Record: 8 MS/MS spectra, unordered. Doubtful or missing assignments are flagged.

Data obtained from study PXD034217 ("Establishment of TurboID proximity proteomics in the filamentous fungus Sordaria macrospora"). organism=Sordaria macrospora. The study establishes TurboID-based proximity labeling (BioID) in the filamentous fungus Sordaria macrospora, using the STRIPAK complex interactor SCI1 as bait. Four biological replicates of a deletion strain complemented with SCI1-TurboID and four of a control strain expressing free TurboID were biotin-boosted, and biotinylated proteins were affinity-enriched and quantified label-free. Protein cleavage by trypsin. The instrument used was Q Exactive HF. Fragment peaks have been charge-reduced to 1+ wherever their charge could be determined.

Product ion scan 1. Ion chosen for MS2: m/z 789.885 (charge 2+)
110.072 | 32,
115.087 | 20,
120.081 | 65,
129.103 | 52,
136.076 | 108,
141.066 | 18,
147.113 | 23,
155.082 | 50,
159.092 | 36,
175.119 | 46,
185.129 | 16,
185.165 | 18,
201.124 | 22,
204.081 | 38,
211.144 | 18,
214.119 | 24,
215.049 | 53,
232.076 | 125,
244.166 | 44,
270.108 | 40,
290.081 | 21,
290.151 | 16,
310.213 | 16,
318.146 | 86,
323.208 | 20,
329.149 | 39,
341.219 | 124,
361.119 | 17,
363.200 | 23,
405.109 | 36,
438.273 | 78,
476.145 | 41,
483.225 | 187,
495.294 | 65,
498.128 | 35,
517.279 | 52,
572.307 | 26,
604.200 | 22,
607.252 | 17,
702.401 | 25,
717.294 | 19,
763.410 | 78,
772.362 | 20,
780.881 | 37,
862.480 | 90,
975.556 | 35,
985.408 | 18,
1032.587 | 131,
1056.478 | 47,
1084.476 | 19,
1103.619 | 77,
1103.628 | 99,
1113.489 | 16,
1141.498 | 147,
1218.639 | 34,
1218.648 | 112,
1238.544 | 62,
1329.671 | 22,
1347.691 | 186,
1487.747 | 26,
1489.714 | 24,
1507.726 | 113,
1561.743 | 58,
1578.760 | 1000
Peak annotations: none
Match: unassigned
Measured neutral mass: 1577.755 Da

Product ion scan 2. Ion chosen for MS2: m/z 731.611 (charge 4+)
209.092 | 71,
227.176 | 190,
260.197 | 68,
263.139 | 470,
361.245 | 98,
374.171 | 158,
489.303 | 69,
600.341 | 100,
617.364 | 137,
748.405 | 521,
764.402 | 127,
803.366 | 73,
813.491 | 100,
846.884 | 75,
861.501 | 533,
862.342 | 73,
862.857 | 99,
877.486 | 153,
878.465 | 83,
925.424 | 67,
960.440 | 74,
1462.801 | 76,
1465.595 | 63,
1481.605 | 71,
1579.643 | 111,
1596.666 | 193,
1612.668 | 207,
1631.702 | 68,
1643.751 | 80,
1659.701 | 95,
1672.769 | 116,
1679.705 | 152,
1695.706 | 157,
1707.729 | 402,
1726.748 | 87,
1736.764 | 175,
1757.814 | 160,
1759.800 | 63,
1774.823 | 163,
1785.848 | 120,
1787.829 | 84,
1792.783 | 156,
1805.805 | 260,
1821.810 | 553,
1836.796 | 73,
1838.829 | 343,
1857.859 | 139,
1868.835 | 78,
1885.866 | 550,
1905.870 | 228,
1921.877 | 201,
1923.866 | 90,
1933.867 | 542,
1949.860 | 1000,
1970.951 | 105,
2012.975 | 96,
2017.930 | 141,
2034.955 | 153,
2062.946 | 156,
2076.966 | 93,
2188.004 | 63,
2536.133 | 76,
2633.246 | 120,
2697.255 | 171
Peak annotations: b2 at 227.18; y2 at 260.20; y3 at 361.25; y4 at 489.30; y5-NH3 at 600.34; y5 at 617.36; y6 at 764.40; y13²⁺ at 803.37; y7 at 877.49; y15²⁺ at 925.42; y14-CH4SO at 1672.77; y14 at 1736.76; y15-CH4SO at 1785.85; b15 at 1805.81; a16 at 1905.87; b16 at 1933.87; y17-CH4SO at 2012.98; y17 at 2076.97; y18-NH3 at 2188.00; y22-CH4SO at 2633.25; y22 at 2697.26
Match: LLYDTLQNILMGYDNQIIM(+15.99)QQTLK + a calcium ion in place of two protons (+37.947 Da) (site open)
ID confidence: likely, 65%
Competing matches: LLYDTLQNILM(+15.99)GYDNQIIMQQTLK and a calcium ion in place of two protons (+37.947 Da), position not fixed by the fragments [unlikely, 20%]
Too few site-determining ions to place the modification firmly.
Species: Sordaria macrospora; Measured neutral mass: 2922.415 Da

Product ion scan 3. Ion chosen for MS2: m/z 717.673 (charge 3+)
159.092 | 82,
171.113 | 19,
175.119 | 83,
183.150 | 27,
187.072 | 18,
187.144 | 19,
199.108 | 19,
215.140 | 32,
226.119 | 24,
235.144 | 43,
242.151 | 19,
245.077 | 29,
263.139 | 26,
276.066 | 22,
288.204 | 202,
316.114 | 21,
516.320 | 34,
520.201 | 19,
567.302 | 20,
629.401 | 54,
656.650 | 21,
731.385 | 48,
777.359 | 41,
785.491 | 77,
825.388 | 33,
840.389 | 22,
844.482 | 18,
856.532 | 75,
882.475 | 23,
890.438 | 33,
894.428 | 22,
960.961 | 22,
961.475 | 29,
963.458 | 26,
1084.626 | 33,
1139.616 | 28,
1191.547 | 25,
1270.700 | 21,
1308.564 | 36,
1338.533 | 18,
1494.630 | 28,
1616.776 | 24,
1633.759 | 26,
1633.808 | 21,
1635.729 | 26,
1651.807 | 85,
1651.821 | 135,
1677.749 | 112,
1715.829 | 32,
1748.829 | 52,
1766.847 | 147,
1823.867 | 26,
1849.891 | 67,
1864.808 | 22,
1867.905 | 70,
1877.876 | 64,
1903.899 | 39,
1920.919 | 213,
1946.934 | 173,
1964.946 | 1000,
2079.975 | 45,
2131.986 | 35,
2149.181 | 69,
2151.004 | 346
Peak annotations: PT-CO internal at 171.11; y1 at 175.12; b2 at 187.07; PT internal at 199.11; GAP internal at 226.12; y2 at 288.20; y4 at 516.32; y5 at 629.40; y7 at 785.49; y8 at 856.53; y10 at 1084.63; b17 at 1635.73; y17-H2O at 1748.83; y17 at 1766.85; y18-H2O at 1849.89; y18 at 1867.91; y19-H2O at 1946.93; y19 at 1964.95; y20 at 2079.98; parent at 2151.00
Match: ADPTDSSQVGAPMAGVLVELR with a calcium ion in place of two protons (+37.947 Da); the site is not settled
ID confidence: probable, 90%
Species: Sordaria macrospora; Measured neutral mass: 2149.997 Da

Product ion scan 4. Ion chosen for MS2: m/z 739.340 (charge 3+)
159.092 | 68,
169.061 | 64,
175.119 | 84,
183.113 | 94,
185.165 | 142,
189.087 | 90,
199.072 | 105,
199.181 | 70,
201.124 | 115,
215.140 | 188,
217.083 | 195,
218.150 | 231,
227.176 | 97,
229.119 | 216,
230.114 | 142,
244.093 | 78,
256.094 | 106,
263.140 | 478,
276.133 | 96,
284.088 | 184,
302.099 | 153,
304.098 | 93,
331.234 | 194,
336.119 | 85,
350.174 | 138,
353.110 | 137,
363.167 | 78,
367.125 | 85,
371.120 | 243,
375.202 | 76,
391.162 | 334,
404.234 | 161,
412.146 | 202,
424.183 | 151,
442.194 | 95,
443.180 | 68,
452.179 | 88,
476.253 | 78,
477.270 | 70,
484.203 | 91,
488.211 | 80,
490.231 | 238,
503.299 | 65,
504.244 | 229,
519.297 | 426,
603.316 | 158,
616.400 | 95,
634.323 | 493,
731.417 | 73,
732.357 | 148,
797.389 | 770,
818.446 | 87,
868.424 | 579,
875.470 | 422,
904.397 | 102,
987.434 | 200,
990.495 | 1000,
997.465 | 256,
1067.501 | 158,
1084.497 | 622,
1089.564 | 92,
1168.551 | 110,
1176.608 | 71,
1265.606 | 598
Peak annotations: a2 at 201.12; y2 at 218.15; b2 at 229.12; DAG internal at 244.09; AGF internal at 276.13; EGD-H2O internal at 284.09; EGD internal at 302.10; DGM internal at 304.10; y3 at 331.23; YDG internal at 336.12; AGFV internal at 375.20; DAGF internal at 391.16; a5 at 476.25; y9-H2O²⁺ at 490.23; b5 at 504.24; y5 at 519.30; b6 at 603.32; y6 at 634.32; b7 at 732.36; y7 at 797.39; y8 at 868.42; b9 at 904.40; y9 at 997.47; y10 at 1084.50
Match: IDAGFVEGDT(+27.99)VSEAYDGMIAK
ID confidence: likely, 80%
Measured neutral mass: 2214.998 Da

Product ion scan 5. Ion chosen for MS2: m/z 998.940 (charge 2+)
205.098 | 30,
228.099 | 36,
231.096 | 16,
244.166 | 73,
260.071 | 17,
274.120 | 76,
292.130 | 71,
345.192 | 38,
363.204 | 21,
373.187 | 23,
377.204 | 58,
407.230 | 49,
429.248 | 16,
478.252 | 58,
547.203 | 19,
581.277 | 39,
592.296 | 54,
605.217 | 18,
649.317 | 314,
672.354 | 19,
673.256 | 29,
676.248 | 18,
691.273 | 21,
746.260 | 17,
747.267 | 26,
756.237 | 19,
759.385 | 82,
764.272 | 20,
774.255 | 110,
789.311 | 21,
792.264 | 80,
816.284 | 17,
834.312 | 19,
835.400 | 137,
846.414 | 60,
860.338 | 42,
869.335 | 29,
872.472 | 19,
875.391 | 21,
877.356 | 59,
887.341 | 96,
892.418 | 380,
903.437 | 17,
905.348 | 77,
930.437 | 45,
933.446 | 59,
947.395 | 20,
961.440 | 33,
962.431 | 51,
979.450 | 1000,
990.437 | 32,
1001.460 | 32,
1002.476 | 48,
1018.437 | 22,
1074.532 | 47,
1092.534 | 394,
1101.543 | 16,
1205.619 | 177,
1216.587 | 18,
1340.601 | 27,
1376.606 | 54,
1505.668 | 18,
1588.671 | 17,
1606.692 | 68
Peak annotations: b2 at 205.10; y2 at 244.17; b3-H2O at 274.12; b3 at 292.13; b4-H2O at 373.19; y3 at 407.23; parent-NH3²⁺ at 990.44; y8 at 1002.48; y9 at 1101.54; y10 at 1216.59; y11 at 1376.61; y12 at 1505.67; y13-H2O at 1588.67; y13 at 1606.69
Match: FGSVTEC(+57.02)DVAS(+27.99)YVM(+15.99)YPK
ID confidence: unlikely, 30%
Measured neutral mass: 1995.865 Da

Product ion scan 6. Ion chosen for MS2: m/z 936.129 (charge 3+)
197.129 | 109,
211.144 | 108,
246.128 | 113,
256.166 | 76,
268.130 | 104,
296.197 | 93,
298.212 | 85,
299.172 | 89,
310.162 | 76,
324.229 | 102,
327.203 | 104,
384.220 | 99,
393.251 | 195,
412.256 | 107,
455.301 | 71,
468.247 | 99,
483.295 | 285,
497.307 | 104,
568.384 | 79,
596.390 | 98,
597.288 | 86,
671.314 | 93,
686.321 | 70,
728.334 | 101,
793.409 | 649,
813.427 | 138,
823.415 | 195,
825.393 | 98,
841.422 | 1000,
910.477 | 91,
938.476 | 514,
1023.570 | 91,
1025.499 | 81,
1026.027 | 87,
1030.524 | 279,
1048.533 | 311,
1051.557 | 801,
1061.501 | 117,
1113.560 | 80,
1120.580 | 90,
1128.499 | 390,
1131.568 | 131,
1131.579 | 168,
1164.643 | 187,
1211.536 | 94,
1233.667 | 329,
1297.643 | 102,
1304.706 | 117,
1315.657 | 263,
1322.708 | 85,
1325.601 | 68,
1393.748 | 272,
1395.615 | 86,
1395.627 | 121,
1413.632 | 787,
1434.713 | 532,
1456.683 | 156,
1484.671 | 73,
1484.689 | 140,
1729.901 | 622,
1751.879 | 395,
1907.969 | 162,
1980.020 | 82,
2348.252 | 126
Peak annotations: PV internal at 197.13; LP internal at 211.14; LPI internal at 324.23; y4 at 468.25; y5 at 597.29; b6 at 671.31; b7 at 728.33; y7 at 793.41; a8 at 813.43; b8-H2O at 823.42; b8 at 841.42; a9 at 910.48; b9 at 938.48; y10-H3PO4 at 1030.52; b10 at 1051.56; y10 at 1128.50; y11-H3PO4 at 1131.57; b11 at 1164.64; y11-H2O at 1211.54; b12-H2O at 1233.67; b13-H2O at 1304.71; y13-H3PO4 at 1315.66; b13 at 1322.71; b14 at 1393.75; y13-H2O at 1395.62; y13 at 1413.63; y14 at 1484.67
Match: LGHSEFGLPILSAAPSTPGT(+79.97)PVESSFK
ID confidence: likely, 80%
Competing matches: LGHSEFGLPILSAAPST(+79.97)PGTPVESSFK [unlikely, 20%]
Too few site-determining ions to place the modification firmly.
Species: Sordaria macrospora; Measured neutral mass: 2805.365 Da

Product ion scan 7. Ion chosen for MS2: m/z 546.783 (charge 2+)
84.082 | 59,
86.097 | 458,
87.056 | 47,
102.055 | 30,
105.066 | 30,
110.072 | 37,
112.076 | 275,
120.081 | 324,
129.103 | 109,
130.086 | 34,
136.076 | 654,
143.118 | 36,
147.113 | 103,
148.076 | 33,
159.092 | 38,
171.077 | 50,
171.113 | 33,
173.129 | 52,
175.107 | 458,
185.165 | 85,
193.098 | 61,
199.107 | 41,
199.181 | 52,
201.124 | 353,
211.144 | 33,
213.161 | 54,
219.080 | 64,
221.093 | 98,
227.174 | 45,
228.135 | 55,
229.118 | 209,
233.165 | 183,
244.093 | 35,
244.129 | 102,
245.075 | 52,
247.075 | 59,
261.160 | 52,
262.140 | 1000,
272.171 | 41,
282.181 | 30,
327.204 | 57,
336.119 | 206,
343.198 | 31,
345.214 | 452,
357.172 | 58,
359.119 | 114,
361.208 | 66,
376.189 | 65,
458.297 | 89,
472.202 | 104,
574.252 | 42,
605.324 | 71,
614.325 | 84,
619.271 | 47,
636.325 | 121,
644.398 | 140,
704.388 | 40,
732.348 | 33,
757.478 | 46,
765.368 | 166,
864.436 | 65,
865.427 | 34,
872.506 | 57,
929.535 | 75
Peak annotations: Imm-K-NH3 at 84.08; Imm-L/I at 86.10; Imm-N at 87.06; Imm-E at 102.06; Imm-F at 120.08; y1-H2O at 129.10; y1-NH3 at 130.09; y1 at 147.11; a2 at 233.17; y2-H2O at 244.13; b2 at 261.16; y2 at 262.14; NLV internal at 327.20; y3-H2O at 343.20; DEN internal at 359.12; y3 at 361.21; b3 at 376.19; LDEN internal at 472.20; b5 at 619.27; b6 at 732.35
Match: FLDENLVS(+27.99)K
ID confidence: likely, 75%
Competing matches: FLDENLVSK(+27.99) [unlikely, 15%]
Too few site-determining ions to place the modification firmly.
Species: Sordaria macrospora; Measured neutral mass: 1091.551 Da

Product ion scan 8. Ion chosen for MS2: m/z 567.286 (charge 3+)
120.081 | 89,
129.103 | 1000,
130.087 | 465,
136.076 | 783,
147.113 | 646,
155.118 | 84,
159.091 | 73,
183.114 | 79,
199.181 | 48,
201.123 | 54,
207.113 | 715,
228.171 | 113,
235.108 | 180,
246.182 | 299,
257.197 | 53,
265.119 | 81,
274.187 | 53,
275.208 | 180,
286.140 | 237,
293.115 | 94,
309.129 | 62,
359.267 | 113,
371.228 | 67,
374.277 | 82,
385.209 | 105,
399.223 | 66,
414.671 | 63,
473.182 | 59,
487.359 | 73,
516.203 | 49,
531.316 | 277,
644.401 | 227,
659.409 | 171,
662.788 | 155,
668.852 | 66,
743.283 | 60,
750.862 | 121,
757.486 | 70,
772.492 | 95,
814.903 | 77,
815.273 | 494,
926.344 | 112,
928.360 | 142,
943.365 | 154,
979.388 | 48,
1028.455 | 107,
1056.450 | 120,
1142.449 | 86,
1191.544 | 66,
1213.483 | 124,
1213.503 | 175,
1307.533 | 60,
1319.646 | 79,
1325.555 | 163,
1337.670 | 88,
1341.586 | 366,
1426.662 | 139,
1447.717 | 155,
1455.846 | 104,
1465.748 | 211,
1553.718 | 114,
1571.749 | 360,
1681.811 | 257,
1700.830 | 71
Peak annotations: y1-H2O at 129.10; y1-NH3 at 130.09; Imm-Y at 136.08; y1 at 147.11; b2-NH3 at 183.11; AY-CO internal at 207.11; y2-H2O at 228.17; AY internal at 235.11; y2 at 246.18; YE-CO internal at 265.12; LGD internal at 286.14; YE internal at 293.12; y3 at 359.27; GDIV internal at 385.21; LLGD internal at 399.22; y5 at 531.32; y6 at 644.40; b12-NH3²⁺ at 662.79; y13²⁺ at 750.86; y7 at 757.49; b8-NH3 at 926.34; b8 at 943.37; b9 at 1056.45; y12-H2O at 1319.65; y12 at 1337.67; b12 at 1341.59; b14 at 1553.72; y14 at 1571.75
Match: KAYEEANDLLGDIVK plus a sodium ion in place of a proton (+21.982 Da), site not determined
ID confidence: probable, 90%
Species: Sordaria macrospora; Measured neutral mass: 1698.836 Da